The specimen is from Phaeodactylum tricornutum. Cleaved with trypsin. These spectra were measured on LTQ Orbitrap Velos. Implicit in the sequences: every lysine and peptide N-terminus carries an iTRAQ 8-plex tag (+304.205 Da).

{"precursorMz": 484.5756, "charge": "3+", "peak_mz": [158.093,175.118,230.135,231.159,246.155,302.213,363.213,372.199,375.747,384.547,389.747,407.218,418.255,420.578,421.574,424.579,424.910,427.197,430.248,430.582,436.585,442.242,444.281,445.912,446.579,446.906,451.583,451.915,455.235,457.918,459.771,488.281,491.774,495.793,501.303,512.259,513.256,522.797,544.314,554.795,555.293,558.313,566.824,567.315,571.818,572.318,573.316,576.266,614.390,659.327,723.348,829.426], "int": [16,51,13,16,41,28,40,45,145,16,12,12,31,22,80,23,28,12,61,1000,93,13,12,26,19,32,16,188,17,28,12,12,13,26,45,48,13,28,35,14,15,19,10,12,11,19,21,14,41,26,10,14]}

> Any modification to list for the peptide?
Yes; oxidation on M6 and phosphorylation on S8.

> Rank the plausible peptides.
RGLFGM[+15.9949]GS[+79.9663]AR
Certainty: firm, 99%

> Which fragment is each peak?
  158.093 y1-NH3
  175.118 y1
  231.159 b1++
  246.155 y2
  372.199 y4-H3PO4
  389.747 b4++
  418.255 b5++
  451.915 precursor-H3PO4+++
  491.774 b6++
  501.303 b2-NH3
  554.795 b8-H3PO4++
  555.293 b8-H3PO4++ isotope
  614.390 b3-NH3

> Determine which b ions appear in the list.
b1, b4, b5 and b6.

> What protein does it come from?
Uncharacterized protein (PHATRDRAFT_48608, B7G7V2), residues 279 to 288.